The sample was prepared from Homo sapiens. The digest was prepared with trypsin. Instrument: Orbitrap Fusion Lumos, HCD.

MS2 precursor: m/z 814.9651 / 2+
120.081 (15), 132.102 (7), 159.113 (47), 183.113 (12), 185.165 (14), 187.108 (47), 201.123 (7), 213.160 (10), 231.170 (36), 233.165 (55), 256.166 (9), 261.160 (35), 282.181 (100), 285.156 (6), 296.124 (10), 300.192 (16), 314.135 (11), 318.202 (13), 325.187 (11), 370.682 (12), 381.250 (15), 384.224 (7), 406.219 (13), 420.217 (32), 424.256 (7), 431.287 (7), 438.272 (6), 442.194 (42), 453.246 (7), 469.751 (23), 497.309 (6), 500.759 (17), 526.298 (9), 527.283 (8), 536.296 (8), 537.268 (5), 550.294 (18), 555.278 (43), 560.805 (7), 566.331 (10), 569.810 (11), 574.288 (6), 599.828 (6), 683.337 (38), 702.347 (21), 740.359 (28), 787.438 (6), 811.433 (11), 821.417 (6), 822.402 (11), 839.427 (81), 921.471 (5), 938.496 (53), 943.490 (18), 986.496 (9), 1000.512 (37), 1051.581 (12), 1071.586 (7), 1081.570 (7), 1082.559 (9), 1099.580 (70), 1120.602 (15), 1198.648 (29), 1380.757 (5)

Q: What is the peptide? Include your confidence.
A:
1. FLPSEQIQGVVISVI	0.99

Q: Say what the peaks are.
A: y1 = 132.10, y2 = 231.17, y3 = 318.20, y4 = 431.29, b2 = 261.16, b5 = 574.29, b6 = 702.35, b8 = 943.49, b9 = 1000.51, b10 = 1099.58, b11 = 1198.65, y2-H2O = 213.16, y3-H2O = 300.19, b10-H2O = 1081.57, b10-NH3 = 1082.56, b13-H2O = 1380.76, a2 = 233.17, a10 = 1071.59, internal-GVV = 256.17, internal-QGV = 285.16, internal-PSE-H2O = 296.12, internal-PSE = 314.14, internal-QGVV = 384.22, internal-PSEQ = 442.19, internal-PSEQI = 555.28, internal-PSEQIQ = 683.34, imm(F) = 120.08